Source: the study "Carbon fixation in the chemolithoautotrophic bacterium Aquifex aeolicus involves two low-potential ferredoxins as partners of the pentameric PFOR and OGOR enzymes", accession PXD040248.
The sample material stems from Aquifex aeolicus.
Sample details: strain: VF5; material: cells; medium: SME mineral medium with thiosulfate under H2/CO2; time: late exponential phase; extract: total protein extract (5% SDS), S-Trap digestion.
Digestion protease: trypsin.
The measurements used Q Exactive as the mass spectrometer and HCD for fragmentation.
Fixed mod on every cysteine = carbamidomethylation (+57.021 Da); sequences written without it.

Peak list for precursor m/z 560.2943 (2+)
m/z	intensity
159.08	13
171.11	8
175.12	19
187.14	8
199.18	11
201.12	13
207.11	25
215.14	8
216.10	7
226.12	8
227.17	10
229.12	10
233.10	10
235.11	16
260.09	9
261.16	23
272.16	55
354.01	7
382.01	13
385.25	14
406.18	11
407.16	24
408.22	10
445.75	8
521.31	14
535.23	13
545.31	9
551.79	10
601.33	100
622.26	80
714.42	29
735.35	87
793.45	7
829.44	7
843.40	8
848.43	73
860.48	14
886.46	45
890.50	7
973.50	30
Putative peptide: TGILLSEACR [0.99]
Calculated mass: 1118.5754 Da | Mass error: -1.2 ppm | Intensity explained: 47% | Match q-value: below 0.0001 | Protein match: Succinate dehydrogenase flavoprotein subunit (frdA, O66855) | Position in protein: 243-252 | Neutral mass: 1118.574 Da | Order not shown by the fragments: T1-G2, A8-C9
Marked peaks:
159.08	13	b2
171.11	8	int. GI
175.12	19	y1
187.14	8	?
199.18	11	int. IL-CO
201.12	13	int. LS
207.11	25	?
215.14	8	?
216.10	7	?
226.12	8	?
227.17	10	int. IL
229.12	10	?
233.10	10	?
235.11	16	?
260.09	9	?
261.16	23	?
272.16	55	b3
354.01	7	?
382.01	13	?
385.25	14	b4
406.18	11	y3
407.16	24	?
408.22	10	?
445.75	8	?
521.31	14	?
535.23	13	y4
545.31	9	?
551.79	10	?
601.33	100	?
622.26	80	y5
714.42	29	?
735.35	87	y6
793.45	7	?
829.44	7	?
843.40	8	?
848.43	73	y7
860.48	14	?
886.46	45	?
890.50	7	?
973.50	30	?